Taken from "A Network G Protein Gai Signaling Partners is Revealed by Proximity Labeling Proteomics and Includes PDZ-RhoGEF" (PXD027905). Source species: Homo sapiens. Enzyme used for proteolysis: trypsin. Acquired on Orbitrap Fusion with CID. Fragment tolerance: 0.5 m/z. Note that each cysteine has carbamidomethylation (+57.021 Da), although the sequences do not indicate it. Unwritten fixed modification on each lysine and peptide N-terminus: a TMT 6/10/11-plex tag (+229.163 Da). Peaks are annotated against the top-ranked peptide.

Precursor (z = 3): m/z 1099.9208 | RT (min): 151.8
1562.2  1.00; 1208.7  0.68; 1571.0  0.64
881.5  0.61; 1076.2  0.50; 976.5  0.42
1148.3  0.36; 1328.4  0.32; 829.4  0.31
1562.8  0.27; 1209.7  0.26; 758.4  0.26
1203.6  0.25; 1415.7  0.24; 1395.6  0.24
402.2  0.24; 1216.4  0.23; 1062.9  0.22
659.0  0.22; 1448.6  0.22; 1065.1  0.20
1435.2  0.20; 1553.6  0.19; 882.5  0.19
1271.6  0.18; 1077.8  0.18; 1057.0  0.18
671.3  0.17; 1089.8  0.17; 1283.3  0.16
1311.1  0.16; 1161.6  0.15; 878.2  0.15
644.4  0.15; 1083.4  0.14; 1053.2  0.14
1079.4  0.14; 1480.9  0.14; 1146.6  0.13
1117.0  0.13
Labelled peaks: y5 671.3, y7 +PL 881.5, y10 +QNK 1480.9, y22++ 1448.6, b2 +GD 402.2, b4 +LE 644.4, b5 +N 758.4, b6 +A 829.4, b7 +F 976.5, b9 +LN 1203.6, b10++ +L 659.0, b11 +V 1415.7, b17++ 1208.7, b20++ +PLY 1395.6, b23++ +FAD 1562.2, y7 M+1 882.5
Best candidate: GDLENAFLNLVQCIQNKPLYFADR at M+1
Confidence: 80%
Close rivals: none found
Neutral mass: 3296.741 Da (M+1 peak)